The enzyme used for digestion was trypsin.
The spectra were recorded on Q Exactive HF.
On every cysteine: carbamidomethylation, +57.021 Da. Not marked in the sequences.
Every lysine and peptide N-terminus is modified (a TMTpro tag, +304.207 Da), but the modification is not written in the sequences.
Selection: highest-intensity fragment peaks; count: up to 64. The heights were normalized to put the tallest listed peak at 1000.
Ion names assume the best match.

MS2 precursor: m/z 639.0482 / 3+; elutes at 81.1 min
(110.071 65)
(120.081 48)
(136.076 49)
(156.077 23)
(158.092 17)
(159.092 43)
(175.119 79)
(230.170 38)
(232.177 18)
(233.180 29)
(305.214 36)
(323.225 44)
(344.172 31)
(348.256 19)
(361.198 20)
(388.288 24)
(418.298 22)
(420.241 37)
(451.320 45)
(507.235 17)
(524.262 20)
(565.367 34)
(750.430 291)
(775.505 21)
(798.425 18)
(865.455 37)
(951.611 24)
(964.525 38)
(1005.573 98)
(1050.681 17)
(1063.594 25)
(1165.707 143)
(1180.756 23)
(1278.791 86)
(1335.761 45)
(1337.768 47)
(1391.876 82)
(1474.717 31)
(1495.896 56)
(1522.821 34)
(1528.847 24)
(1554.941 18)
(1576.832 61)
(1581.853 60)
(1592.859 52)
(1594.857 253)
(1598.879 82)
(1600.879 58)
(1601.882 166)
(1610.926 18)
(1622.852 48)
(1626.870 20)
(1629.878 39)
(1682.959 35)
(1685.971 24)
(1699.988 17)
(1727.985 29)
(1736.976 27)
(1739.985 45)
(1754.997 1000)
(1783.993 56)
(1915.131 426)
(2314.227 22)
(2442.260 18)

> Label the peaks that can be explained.
136.076 is Y immonium; 158.092 is y1-17; 159.092 is W immonium; 175.119 is y1; 305.214 is tag ion; 344.172 is y2-17; 361.198 is y2; 420.241 is b1; 507.235 is y3-17; 524.262 is y3; 750.430 is y5; 865.455 is y6; 951.611 is b3; 964.525 is y7; 1050.681 is b4; 1063.594 is y8; 1165.707 is b5; 1278.791 is b6; 1391.876 is b7; 1495.896 is y9; 1554.941 is b8; 1915.131 is precursor

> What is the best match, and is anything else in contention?
DKVVDLLYWR
Posterior probability: 0.99

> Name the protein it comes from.
Isoform C of Reticulon-4 (Rtn4, Q9JK11-3), residues 10 to 19.

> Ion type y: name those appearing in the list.
y1, y2, y3, y5, y6, y7, y8 and y9.